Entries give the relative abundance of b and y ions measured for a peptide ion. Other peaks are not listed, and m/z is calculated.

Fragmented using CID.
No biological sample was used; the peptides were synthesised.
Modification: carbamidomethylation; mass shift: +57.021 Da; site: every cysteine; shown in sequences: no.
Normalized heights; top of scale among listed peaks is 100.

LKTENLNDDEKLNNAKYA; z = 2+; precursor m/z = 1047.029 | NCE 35
343.234 Th, 1 b3
381.213 Th, 4 y3
452.250 Th, 2 y4
472.277 Th, 3 b4
522.254 Th, 1 b9^2
566.293 Th, 3 y5
583.296 Th, 1 y10^2
586.320 Th, 4 b5
680.336 Th, 8 y6
699.404 Th, 7 b6
707.365 Th, 2 b12^2
754.373 Th, 1 y13^2
764.386 Th, 1 b13^2
793.420 Th, 8 y7
811.394 Th, 3 y14^2
813.446 Th, 7 b7
821.408 Th, 2 b14^2
856.926 Th, 18 b15^2
875.916 Th, 3 y15^2
920.974 Th, 100 b16^2
921.515 Th, 100 y8
926.440 Th, 25 y16^2
928.473 Th, 31 b8
990.487 Th, 5 y17^2
1002.505 Th, 40 b17^2
1043.500 Th, 1 b9
1050.558 Th, 2 y9
1165.585 Th, 24 y10
1172.543 Th, 13 b10
1280.612 Th, 8 y11
1300.638 Th, 13 b11
1394.655 Th, 16 y12
1413.722 Th, 9 b12
1507.739 Th, 6 y13
1527.765 Th, 8 b13
1621.782 Th, 8 y14
1641.808 Th, 6 b14
1712.845 Th, 10 b15
1750.824 Th, 2 y15
1851.872 Th, 2 y16

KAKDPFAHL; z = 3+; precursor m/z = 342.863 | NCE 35
132.102 Th, 9 y1
164.621 Th, 1 b3^2
170.603 Th, 1 y3^2
200.139 Th, 4 b2
222.134 Th, 20 b4^2
244.137 Th, 1 y4^2
269.161 Th, 2 y2
270.661 Th, 1 b5^2
292.663 Th, 100 y5^2
328.234 Th, 2 b3
340.198 Th, 1 y3
344.195 Th, 1 b6^2
350.177 Th, 1 y6^2
379.713 Th, 1 b7^2
414.224 Th, 2 y7^2
443.261 Th, 6 b4
448.243 Th, 46 b8^2
449.743 Th, 32 y8^2
487.266 Th, 5 y4
540.314 Th, 1 b5
584.319 Th, 35 y5
687.382 Th, 1 b6
699.346 Th, 2 y6
758.420 Th, 1 b7

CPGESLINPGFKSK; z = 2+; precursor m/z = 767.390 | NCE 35
234.145 Th, 3 y2
258.091 Th, 3 b2
315.112 Th, 6 b3
362.240 Th, 7 y3
389.216 Th, 1 y7^2
444.155 Th, 20 b4
502.300 Th, 3 y9^2
509.308 Th, 7 y4
531.187 Th, 8 b5
545.816 Th, 6 y10^2
566.330 Th, 9 y5
610.338 Th, 6 y11^2
638.848 Th, 45 y12^2
644.271 Th, 12 b6
663.382 Th, 100 y6
687.375 Th, 28 y13^2
694.337 Th, 14 b13^2
757.355 Th, 42 b7
777.425 Th, 47 y7
871.398 Th, 32 b8
890.509 Th, 40 y8
968.451 Th, 1 b9
1003.594 Th, 22 y9
1025.472 Th, 7 b10
1090.625 Th, 54 y10
1172.541 Th, 12 b11
1219.668 Th, 7 y11
1276.690 Th, 12 y12
1300.635 Th, 5 b12
1373.742 Th, 1 y13
1387.667 Th, 3 b13

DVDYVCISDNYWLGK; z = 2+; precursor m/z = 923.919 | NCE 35
317.218 Th, 11 y3
330.130 Th, 10 b3
448.219 Th, 2 y7^2
493.193 Th, 18 b4
503.298 Th, 20 y4
592.261 Th, 22 b5
628.292 Th, 2 y10^2
666.361 Th, 10 y5
677.827 Th, 1 y11^2
752.292 Th, 10 b6
759.358 Th, 6 y12^2
780.404 Th, 8 y6
816.872 Th, 8 y13^2
865.376 Th, 44 b7
866.406 Th, 6 y14^2
895.431 Th, 23 y7
952.408 Th, 7 b8
982.463 Th, 87 y8
1067.435 Th, 2 b9
1095.547 Th, 26 y9
1181.478 Th, 5 b10
1255.578 Th, 100 y10
1344.541 Th, 18 b11
1354.646 Th, 26 y11
1517.709 Th, 2 y12
1530.621 Th, 18 b12
1632.736 Th, 1 y13
1643.705 Th, 29 b13
1700.726 Th, 4 b14

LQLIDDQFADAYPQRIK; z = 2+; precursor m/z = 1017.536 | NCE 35
355.234 Th, 10 b3
416.298 Th, 3 y3
468.318 Th, 3 b4
531.291 Th, 1 y9^2
544.357 Th, 2 y4
583.345 Th, 5 b5
604.825 Th, 1 y10^2
641.409 Th, 86 y5
668.854 Th, 6 y11^2
698.372 Th, 8 b6
726.367 Th, 15 y12^2
783.881 Th, 8 y13^2
804.473 Th, 28 y6
826.430 Th, 4 b7
840.423 Th, 12 y14^2
875.510 Th, 100 y7
887.942 Th, 3 b15^2
896.965 Th, 32 y15^2
944.484 Th, 3 b16^2
960.994 Th, 2 y16^2
973.499 Th, 9 b8
990.537 Th, 23 y8
1044.536 Th, 5 b9
1061.574 Th, 19 y9
1159.563 Th, 24 b10
1208.642 Th, 17 y10
1230.600 Th, 5 b11
1336.701 Th, 33 y11
1393.663 Th, 10 b12
1451.728 Th, 24 y12
1490.716 Th, 1 b13
1566.755 Th, 20 y13
1618.775 Th, 1 b14
1679.839 Th, 7 y14
1774.876 Th, 3 b15
1792.923 Th, 5 y15
1887.960 Th, 1 b16
1920.981 Th, 1 y16

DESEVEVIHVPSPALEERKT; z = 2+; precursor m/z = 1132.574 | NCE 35
332.109 Th, 1 b3
404.262 Th, 10 y3
461.151 Th, 4 b4
533.304 Th, 23 y4
560.220 Th, 5 b5
564.306 Th, 1 y10^2
569.275 Th, 1 b10^2
613.841 Th, 1 y11^2
661.317 Th, 1 b12^2
662.347 Th, 5 y5
682.370 Th, 3 y12^2
689.262 Th, 14 b6
709.844 Th, 1 b13^2
738.912 Th, 1 y13^2
745.362 Th, 1 b14^2
775.431 Th, 6 y6
788.331 Th, 23 b7
788.446 Th, 23 y14^2
846.468 Th, 3 y7
852.968 Th, 3 y15^2
866.425 Th, 2 b16^2
901.415 Th, 18 b8
902.502 Th, 30 y16^2
930.947 Th, 1 b17^2
943.521 Th, 21 y8
967.023 Th, 1 y17^2
1008.997 Th, 100 b18^2
1010.539 Th, 73 y18^2
1030.553 Th, 7 y9
1038.474 Th, 76 b9
1127.605 Th, 1 y10
1137.542 Th, 58 b10

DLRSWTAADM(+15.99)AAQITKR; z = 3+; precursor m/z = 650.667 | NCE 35
193.113 Th, 1 b3^2
202.634 Th, 1 y3^2
229.118 Th, 1 b2
259.176 Th, 2 y4^2
303.214 Th, 9 y2
323.206 Th, 6 y5^2
358.724 Th, 25 y6^2
380.193 Th, 2 b6^2
385.219 Th, 11 b3
394.243 Th, 17 y7^2
404.262 Th, 45 y3
415.711 Th, 4 b7^2
451.230 Th, 10 b8^2
472.251 Th, 6 b4
508.743 Th, 22 b9^2
517.346 Th, 64 y4
525.274 Th, 26 y9^2
560.793 Th, 22 y10^2
582.261 Th, 18 b10^2
596.311 Th, 10 y11^2
617.780 Th, 26 b11^2
645.404 Th, 14 y5
658.331 Th, 15 b5
716.441 Th, 100 y6
717.328 Th, 44 b13^2
739.875 Th, 7 y13^2
759.378 Th, 24 b6
773.870 Th, 7 b14^2
783.391 Th, 19 y14^2
787.478 Th, 66 y7
824.393 Th, 10 b15^2
830.416 Th, 52 b7
861.441 Th, 2 y15^2
888.441 Th, 11 b16^2
901.453 Th, 51 b8
934.514 Th, 10 y8
1016.480 Th, 61 b9
1049.541 Th, 13 y9
1120.578 Th, 4 y10
1163.515 Th, 7 b10
1191.615 Th, 1 y11
1234.552 Th, 6 b11
1305.589 Th, 5 b12
1433.648 Th, 2 b13
1546.732 Th, 1 b14
1647.780 Th, 1 b15

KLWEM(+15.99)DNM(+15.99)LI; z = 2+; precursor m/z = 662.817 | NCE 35
242.186 Th, 2 b2
245.186 Th, 7 y2
392.221 Th, 2 y3
410.189 Th, 1 b6^2
428.266 Th, 7 b3
467.210 Th, 1 b7^2
506.264 Th, 2 y4
540.728 Th, 85 b8^2
557.308 Th, 7 b4
597.270 Th, 100 b9^2
621.291 Th, 4 y5
704.344 Th, 5 b5
768.327 Th, 4 y6
819.371 Th, 3 b6
897.369 Th, 7 y7
933.413 Th, 4 b7
1080.449 Th, 29 b8
1083.448 Th, 3 y8
1193.533 Th, 7 b9
1196.533 Th, 1 y9